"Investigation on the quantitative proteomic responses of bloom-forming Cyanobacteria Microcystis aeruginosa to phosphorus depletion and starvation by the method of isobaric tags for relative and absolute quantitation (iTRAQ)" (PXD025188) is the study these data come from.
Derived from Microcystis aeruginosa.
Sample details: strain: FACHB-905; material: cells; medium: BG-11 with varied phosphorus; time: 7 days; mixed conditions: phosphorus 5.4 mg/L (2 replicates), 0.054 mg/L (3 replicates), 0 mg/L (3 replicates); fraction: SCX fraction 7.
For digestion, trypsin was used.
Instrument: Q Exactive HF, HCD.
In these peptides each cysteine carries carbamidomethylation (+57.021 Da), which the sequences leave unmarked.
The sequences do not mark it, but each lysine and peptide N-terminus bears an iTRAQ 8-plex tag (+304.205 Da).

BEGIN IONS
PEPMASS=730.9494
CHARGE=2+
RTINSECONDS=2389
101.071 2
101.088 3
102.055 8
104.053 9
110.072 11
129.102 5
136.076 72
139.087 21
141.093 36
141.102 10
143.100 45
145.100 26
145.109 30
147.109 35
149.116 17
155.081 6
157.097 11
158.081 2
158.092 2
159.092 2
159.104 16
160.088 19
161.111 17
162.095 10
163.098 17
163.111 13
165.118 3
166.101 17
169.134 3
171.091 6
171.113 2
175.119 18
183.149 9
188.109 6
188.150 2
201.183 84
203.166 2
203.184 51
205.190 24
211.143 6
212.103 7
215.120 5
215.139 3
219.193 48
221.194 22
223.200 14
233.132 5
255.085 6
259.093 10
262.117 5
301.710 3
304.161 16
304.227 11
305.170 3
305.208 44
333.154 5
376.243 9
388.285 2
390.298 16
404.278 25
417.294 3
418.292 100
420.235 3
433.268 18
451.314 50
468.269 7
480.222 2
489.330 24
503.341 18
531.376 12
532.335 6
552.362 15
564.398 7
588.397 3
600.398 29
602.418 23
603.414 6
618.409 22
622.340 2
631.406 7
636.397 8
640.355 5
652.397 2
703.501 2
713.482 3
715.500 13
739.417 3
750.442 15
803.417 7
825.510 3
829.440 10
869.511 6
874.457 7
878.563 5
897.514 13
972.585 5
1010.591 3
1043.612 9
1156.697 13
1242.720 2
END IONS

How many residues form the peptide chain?
A total of 7 residues.

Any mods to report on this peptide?
Modifications to report: none.

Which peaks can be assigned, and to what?
451.314 y1; 564.398 y2; 825.510 y4; 972.585 y5; 1043.612 y6; 418.292 b1; 489.330 b2; 636.397 b3; 750.442 b4; 897.514 b5; 1010.591 b6; 390.298 a1; 869.511 a5; 305.208 whole tag

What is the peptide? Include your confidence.
- IAFNFLK | probable

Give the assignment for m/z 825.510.
It is y4 at m/z 825.510: the last 4 residues (NFLK), charge 1+.

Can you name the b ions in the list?
b1, b2, b3, b4, b5 and b6.

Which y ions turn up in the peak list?
y1, y2, y4, y5 and y6.

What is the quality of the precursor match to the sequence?
The computed m/z is 730.9579; the error is therefore -11.6 ppm.